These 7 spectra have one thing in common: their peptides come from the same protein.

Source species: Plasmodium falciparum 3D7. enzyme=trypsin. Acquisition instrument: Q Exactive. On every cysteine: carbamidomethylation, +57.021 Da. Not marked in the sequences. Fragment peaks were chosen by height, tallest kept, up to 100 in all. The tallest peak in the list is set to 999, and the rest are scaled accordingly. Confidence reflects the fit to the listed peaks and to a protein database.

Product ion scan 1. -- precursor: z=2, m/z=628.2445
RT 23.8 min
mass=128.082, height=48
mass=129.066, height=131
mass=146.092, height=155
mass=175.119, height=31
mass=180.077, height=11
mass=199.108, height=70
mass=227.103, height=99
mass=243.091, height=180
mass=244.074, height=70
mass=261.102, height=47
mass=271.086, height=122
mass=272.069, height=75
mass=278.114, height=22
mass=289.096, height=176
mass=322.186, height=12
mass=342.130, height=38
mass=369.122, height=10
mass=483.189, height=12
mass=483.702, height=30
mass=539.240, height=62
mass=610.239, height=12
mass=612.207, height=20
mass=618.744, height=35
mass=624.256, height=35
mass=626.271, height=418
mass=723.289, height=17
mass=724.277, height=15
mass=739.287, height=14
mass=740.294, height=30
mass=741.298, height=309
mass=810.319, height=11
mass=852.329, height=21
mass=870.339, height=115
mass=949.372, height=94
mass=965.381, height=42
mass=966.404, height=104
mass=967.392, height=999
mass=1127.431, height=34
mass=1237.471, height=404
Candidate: QCPEN[Deamidated]SGCFR
Probability: 99%
Fragment annotation:
- 175.12: y1
- 199.11: PE-CO internal
- 227.10: PE internal
- 261.10: a2
- 271.09: b2-H2O
- 272.07: b2-NH3
- 289.10: b2
- 322.19: y2
- 342.13: PEN[Deamidated] internal
- 369.12: b3-NH3
- 539.24: y4
- 612.21: b5-H2O
- 626.27: y5
- 723.29: y6-H2O
- 724.28: y6-NH3
- 741.30: y6
- 852.33: y7-H2O
- 870.34: y7
- 967.39: y8
- 1127.43: y9

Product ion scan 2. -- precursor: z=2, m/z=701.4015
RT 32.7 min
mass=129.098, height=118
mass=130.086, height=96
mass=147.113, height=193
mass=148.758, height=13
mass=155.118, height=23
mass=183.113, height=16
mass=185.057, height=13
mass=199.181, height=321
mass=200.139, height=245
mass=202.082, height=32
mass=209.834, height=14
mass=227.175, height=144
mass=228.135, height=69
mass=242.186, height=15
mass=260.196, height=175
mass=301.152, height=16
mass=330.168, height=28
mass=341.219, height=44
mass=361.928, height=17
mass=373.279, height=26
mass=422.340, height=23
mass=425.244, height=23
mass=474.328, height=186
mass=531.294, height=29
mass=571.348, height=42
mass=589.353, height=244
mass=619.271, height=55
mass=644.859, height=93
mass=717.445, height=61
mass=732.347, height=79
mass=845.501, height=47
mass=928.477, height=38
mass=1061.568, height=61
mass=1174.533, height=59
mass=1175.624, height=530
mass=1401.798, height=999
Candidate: LLNSEQKN[Deamidated]TLLK
Probability: 99%
Fragment annotation:
- 130.09: y1-NH3
- 147.11: y1
- 199.18: a2
- 200.14: LN-CO internal
- 202.08: NS internal
- 227.18: b2
- 228.14: LN internal
- 242.19: y2-H2O
- 260.20: y2
- 330.17: N[Deamidated]TL internal
- 341.22: b3
- 373.28: y3
- 474.33: y4
- 531.29: y9^2+
- 571.35: y5-H2O
- 589.35: y5
- 644.86: y11^2+
- 717.45: y6
- 845.50: y7
- 928.48: b8
- 1061.57: y9
- 1175.62: y10
- 1401.80: p

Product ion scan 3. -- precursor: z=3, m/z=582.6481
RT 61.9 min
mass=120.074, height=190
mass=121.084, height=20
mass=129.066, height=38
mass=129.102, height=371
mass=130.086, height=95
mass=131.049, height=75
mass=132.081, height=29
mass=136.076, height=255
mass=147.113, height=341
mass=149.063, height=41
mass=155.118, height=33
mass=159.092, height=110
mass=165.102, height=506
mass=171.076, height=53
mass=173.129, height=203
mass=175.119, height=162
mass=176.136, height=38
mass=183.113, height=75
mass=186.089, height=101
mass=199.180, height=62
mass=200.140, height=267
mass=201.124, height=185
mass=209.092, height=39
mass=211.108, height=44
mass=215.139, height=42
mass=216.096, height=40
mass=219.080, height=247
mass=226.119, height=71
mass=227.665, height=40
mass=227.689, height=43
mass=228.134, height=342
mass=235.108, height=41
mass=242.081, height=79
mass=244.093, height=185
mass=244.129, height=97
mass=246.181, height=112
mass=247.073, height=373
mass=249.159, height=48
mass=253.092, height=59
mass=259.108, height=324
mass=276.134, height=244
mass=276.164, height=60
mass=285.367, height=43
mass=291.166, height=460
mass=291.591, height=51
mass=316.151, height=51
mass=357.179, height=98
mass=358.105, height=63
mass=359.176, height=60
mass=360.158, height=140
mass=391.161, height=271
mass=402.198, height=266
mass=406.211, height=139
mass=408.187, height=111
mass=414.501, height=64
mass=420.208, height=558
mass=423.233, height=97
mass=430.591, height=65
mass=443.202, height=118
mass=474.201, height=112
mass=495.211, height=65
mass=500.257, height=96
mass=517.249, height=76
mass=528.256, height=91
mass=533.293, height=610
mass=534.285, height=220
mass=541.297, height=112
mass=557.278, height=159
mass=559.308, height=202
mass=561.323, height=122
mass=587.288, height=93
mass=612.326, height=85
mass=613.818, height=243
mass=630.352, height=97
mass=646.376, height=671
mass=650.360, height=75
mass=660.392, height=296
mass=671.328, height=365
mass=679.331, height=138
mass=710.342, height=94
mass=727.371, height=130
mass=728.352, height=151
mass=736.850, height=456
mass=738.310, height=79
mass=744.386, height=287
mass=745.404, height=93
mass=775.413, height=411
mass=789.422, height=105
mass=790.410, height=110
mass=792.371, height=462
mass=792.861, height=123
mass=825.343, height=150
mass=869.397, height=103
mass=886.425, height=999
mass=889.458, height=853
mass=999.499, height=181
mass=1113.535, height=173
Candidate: N[Deamidated]KTTIANINELIEGSK
Probability: 98%
Fragment annotation:
- 129.10: y1-H2O
- 130.09: y1-NH3
- 147.11: y1
- 226.12: b2-H2O
- 244.13: b2
- 291.17: y3
- 357.18: INE internal
- 402.20: y4-H2O
- 420.21: y4
- 533.29: y5
- 541.30: b5-H2O
- 559.31: b5
- 612.33: b6-H2O
- 630.35: b6
- 646.38: y6
- 744.39: b7
- 775.41: y7
- 889.46: y8

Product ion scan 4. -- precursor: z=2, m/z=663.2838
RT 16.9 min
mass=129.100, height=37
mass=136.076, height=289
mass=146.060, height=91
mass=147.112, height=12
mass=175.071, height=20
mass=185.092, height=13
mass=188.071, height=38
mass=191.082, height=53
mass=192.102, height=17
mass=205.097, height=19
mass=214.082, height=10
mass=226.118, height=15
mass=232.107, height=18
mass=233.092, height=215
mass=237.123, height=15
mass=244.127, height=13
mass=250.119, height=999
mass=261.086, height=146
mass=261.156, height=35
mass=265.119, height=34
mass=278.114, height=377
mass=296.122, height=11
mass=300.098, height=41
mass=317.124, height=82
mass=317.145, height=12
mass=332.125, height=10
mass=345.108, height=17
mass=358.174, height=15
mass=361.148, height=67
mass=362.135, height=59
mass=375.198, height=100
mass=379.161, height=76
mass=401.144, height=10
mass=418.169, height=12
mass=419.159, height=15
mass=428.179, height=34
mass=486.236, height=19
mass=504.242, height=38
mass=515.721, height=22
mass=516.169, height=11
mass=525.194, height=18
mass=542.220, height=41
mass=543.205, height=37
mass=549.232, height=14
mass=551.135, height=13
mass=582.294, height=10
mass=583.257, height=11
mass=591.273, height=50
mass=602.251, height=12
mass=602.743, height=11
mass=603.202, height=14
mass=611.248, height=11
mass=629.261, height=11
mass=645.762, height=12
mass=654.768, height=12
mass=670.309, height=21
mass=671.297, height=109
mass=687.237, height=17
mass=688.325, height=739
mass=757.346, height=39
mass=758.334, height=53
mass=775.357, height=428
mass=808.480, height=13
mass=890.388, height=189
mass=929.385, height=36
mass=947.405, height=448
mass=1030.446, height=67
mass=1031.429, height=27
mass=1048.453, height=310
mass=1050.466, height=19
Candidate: NYTGN[Deamidated]SPSENNK
Probability: 99%
Fragment annotation:
- 136.08: immonium Y
- 147.11: y1
- 185.09: SP internal
- 237.12: YT-CO internal
- 244.13: y2-NH3
- 250.12: a2
- 261.09: b2-NH3
- 261.16: y2
- 265.12: YT internal
- 278.11: b2
- 358.17: y3-NH3
- 361.15: b3-H2O
- 362.14: b3-NH3
- 375.20: y3
- 379.16: b3
- 418.17: b4-H2O
- 419.16: b4-NH3
- 428.18: PSEN internal
- 486.24: y4-H2O
- 504.24: y4
- 515.72: y10-H2O^2+
- 542.22: PSENN internal
- 591.27: y5
- 654.77: p-NH3^2+
- 670.31: y6-H2O
- 671.30: y6-NH3
- 688.33: y6
- 757.35: y7-H2O
- 758.33: y7-NH3
- 775.36: y7
- 890.39: y8
- 947.41: y9
- 1030.45: y10-H2O
- 1031.43: y10-NH3
- 1048.45: y10

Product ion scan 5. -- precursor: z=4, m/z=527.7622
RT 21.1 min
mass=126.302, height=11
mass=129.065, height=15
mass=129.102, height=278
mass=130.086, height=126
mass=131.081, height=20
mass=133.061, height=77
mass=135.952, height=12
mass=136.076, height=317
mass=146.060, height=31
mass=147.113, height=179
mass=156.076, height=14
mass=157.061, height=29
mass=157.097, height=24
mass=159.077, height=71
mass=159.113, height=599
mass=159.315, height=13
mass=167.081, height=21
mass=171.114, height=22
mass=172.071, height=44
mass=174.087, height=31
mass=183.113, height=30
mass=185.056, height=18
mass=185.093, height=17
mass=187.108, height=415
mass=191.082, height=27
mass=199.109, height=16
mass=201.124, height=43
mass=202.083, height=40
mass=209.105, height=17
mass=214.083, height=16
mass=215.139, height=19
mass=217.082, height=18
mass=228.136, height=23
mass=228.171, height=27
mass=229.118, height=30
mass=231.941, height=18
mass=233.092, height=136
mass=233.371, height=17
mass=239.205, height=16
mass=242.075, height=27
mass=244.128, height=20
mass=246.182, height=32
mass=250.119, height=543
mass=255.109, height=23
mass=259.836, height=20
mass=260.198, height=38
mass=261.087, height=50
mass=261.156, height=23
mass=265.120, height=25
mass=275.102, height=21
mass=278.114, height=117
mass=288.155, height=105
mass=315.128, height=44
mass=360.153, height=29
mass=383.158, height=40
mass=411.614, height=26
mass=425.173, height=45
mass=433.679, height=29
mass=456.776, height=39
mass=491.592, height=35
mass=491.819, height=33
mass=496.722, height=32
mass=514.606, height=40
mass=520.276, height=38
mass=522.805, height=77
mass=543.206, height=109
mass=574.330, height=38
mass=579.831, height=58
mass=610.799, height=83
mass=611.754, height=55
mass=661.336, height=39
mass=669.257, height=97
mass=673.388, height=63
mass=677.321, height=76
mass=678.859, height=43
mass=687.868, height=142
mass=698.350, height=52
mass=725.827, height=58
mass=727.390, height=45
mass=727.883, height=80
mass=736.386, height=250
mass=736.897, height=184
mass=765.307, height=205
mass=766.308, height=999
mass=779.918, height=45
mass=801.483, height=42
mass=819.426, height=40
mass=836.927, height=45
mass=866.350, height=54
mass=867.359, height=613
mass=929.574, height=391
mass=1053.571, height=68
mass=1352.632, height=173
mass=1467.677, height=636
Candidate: NYTGNSPSENN[Deamidated]KKVNEALK
Probability: 85%
Alternatives: NYTGNSPSEN[Deamidated]NKKVNEALK [10%]
Too few site-determining ions to place the modification firmly.
Fragment annotation, taking the likeliest candidate:
- 129.10: y1-H2O
- 130.09: y1-NH3
- 136.08: immonium Y
- 147.11: y1
- 250.12: a2
- 260.20: y2
- 261.09: b2-NH3
- 278.11: b2
- 315.13: NEA internal
- 360.15: TGNS internal
- 456.78: y8-NH3^2+
- 520.28: y14^3+
- 522.81: y9^2+
- 543.21: PSENN[Deamidated] internal
- 574.33: y5
- 579.83: y10^2+
- 673.39: y6
- 678.86: y12-H2O^2+
- 687.87: y12^2+
- 727.39: y13-H2O^2+
- 727.88: y13-NH3^2+
- 736.39: y13^2+
- 779.92: y14^2+
- 801.48: y7
- 836.93: y15^2+
- 929.57: y8

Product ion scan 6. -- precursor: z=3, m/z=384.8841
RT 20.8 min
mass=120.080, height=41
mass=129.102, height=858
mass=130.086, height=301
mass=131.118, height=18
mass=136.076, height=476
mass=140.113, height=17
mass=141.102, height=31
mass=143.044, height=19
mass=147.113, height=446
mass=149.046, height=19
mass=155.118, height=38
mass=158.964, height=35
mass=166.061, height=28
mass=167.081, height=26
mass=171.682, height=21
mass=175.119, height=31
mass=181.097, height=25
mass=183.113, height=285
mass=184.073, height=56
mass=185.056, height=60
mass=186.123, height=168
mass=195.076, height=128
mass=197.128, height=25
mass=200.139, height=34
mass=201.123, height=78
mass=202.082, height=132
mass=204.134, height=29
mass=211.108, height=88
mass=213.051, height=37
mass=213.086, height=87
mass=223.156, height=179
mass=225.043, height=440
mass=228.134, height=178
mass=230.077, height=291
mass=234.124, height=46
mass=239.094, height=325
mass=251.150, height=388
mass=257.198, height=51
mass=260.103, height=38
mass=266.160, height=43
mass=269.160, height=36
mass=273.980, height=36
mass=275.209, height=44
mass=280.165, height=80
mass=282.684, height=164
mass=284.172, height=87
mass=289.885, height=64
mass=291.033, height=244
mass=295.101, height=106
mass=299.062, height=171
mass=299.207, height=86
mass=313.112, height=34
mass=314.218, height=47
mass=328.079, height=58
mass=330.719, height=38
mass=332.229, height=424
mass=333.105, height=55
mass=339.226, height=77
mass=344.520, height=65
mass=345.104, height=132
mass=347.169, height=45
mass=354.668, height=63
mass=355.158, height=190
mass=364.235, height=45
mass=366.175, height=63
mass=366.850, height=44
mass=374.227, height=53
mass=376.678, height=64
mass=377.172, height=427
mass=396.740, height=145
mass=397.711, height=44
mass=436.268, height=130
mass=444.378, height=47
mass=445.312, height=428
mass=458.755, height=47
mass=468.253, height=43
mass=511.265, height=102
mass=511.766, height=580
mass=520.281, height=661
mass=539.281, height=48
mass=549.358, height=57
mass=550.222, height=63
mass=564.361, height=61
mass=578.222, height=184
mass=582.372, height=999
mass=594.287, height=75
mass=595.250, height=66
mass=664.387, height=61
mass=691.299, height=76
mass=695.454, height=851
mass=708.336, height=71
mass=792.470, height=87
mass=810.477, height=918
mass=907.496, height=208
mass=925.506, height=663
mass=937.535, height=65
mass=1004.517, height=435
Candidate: LNDN[Deamidated]LHLGKK
Probability: 99%
Fragment annotation:
- 129.10: y1-H2O
- 130.09: y1-NH3
- 147.11: y1
- 186.12: GK internal
- 200.14: a2
- 202.08: ND-CO internal
- 211.11: b2-NH3
- 223.16: LH-CO internal
- 228.13: b2
- 230.08: ND internal
- 251.15: LH internal
- 257.20: y2-H2O
- 275.21: y2
- 299.21: LGK internal
- 314.22: y3-H2O
- 332.23: y3
- 345.10: NDN[Deamidated] internal
- 354.67: b6^2+
- 364.24: LHL internal
- 366.18: N[Deamidated]LH internal
- 436.27: HLGK internal
- 445.31: y4
- 511.77: y9-NH3^2+
- 520.28: y9^2+
- 582.37: y5
- 691.30: b6-NH3
- 695.45: y6
- 708.34: b6
- 810.48: y7
- 907.50: y8-H2O
- 925.51: y8

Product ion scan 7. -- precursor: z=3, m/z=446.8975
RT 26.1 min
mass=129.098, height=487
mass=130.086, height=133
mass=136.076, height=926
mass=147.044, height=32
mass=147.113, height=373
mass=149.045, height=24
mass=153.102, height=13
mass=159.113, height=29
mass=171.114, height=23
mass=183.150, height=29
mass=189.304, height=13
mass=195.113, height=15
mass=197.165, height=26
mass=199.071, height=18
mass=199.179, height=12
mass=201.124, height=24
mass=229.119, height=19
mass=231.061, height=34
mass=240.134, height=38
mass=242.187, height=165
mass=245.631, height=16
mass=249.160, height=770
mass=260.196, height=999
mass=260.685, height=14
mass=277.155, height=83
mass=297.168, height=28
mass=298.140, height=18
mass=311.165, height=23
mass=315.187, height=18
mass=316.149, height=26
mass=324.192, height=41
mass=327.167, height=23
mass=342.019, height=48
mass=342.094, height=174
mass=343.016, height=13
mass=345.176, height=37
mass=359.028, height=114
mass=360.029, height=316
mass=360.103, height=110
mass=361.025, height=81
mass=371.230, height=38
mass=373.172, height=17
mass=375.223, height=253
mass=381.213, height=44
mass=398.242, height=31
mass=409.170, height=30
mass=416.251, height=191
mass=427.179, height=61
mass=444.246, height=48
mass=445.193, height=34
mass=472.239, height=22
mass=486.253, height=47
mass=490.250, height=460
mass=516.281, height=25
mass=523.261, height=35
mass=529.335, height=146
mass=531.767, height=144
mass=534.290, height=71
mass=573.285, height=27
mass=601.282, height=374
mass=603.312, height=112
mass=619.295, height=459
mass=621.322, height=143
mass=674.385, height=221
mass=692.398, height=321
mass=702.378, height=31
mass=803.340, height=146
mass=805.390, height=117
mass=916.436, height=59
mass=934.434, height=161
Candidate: YIKESVEN[Deamidated]DIK
Probability: 99%
Fragment annotation:
- 130.09: y1-NH3
- 136.08: immonium Y
- 147.11: y1
- 201.12: VE-CO internal
- 229.12: VE internal
- 231.06: N[Deamidated]D internal
- 242.19: y2-H2O
- 245.63: y4^2+
- 249.16: a2
- 260.20: y2
- 277.16: b2
- 298.14: ESV-H2O internal
- 311.17: b5^2+
- 316.15: ESV internal
- 327.17: KES-H2O internal
- 342.09: EN[Deamidated]D-H2O internal
- 345.18: KES internal
- 360.10: EN[Deamidated]D internal
- 371.23: IKE internal
- 375.22: y3
- 444.25: KESV internal
- 445.19: ESVE internal
- 472.24: y4-H2O
- 490.25: y4
- 516.28: b4-H2O
- 523.26: y9-NH3^2+
- 531.77: y9^2+
- 534.29: b4
- 601.28: y5-H2O
- 603.31: b5-H2O
- 619.30: y5
- 621.32: b5
- 702.38: b6-H2O
- 805.39: y7
- 934.43: y8

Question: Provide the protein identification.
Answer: Merozoite surface protein 1 (MSP1, Q8I0U8).